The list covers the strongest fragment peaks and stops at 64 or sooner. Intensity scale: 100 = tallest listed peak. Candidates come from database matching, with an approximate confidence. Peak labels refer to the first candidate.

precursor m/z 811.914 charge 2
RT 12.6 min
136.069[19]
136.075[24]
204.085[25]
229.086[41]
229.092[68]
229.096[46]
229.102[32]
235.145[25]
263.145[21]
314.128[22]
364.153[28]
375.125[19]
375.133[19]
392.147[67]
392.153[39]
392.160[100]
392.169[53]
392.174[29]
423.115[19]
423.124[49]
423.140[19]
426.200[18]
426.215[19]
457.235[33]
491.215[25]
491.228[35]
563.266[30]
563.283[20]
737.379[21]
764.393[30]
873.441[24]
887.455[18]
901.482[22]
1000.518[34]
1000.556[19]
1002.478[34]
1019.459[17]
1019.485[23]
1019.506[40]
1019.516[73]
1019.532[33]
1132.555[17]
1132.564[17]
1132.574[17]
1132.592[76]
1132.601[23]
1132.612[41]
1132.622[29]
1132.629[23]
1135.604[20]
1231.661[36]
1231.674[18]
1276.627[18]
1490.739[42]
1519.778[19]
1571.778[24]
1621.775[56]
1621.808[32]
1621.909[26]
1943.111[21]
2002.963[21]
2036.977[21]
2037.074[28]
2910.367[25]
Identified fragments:
mz,ion
426.215,y4
563.266,y5
1019.506,y10
1132.592,y11
1231.661,y12
229.092,b2
392.153,b3
491.228,b4
1490.739,b14
873.441,y8-H2O
1002.478,y10-NH3
375.133,b3-NH3
737.379,b14-NH3^2+
364.153,a3
136.075,Imm-Y
Candidates, best first:
* NNYVLGAQLSHGHVN (99%)
PTMs: none | Elemental formula: C70H107N23O22 | Calculated monoisotopic mass: 1621.7961 Da | Bond coverage: 7 of 14 | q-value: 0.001 | Neutral mass: 1621.813 Da

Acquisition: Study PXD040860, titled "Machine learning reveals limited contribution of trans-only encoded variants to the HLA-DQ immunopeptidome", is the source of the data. Source organism: Homo sapiens. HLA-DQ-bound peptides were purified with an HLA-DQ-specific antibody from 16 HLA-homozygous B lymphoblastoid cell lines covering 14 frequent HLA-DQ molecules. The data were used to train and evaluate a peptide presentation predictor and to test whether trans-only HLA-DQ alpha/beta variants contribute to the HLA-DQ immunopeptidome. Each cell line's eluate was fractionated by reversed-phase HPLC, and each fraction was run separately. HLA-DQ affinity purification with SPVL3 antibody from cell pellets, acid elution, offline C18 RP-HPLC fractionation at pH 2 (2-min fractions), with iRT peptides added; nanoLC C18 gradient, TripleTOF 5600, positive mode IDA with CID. Experimental condition: run type: fraction series; strain: IHW09013; material: HLA-homozygous B lymphoblastoid cells; medium: RPMI with 15% fetal bovine serum and sodium pyruvate; extract: HLA-DQ-bound peptides (SPVL3 antibody affinity eluate); fraction: RP-HPLC fraction 19. The peptides went into the measurement without being digested by a protease. MS/MS acquired on TripleTOF 5600.